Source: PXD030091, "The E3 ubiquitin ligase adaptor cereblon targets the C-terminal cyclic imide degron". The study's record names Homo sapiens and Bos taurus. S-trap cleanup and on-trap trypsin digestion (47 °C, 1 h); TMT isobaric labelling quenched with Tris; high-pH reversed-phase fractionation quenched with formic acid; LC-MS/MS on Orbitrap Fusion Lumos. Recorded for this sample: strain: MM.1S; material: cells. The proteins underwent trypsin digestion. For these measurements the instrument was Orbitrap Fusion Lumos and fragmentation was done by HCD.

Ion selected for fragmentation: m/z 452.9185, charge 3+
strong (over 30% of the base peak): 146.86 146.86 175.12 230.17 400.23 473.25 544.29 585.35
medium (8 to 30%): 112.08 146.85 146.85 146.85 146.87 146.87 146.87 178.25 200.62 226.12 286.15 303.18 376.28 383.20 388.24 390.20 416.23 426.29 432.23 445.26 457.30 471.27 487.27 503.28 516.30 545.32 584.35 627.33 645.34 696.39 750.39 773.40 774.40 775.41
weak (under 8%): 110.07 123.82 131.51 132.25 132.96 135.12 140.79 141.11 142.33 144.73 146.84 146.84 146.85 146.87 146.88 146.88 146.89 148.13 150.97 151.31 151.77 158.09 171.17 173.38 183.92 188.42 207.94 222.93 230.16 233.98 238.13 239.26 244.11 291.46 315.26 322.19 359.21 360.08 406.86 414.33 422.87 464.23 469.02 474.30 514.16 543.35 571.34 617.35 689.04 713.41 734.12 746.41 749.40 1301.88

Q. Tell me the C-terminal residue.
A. It is arginine (R).

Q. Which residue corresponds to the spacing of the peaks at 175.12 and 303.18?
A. The distance between the peaks is 128.06, which fits the residue mass of glutamine (Q), 128.06.

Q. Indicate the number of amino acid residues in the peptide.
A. 11 residues.

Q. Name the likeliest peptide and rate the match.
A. [TMT6plex]-GEGATQLAPQR
Match confidence: 0.99

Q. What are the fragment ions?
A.
mz,ion
175.12,y1
303.18,y2
400.23,y3
200.62,y3^2
471.27,y4
584.35,y5
416.23,b2
473.25,b3
544.29,b4
645.34,b5
773.40,b6
158.09,y1-NH3
286.15,y2-NH3
383.20,y3-NH3
627.33,b5-H2O
388.24,a2
445.26,a3
516.30,a4
617.35,a5
230.17,tag ion

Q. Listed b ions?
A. b2, b3, b4, b5 and b6.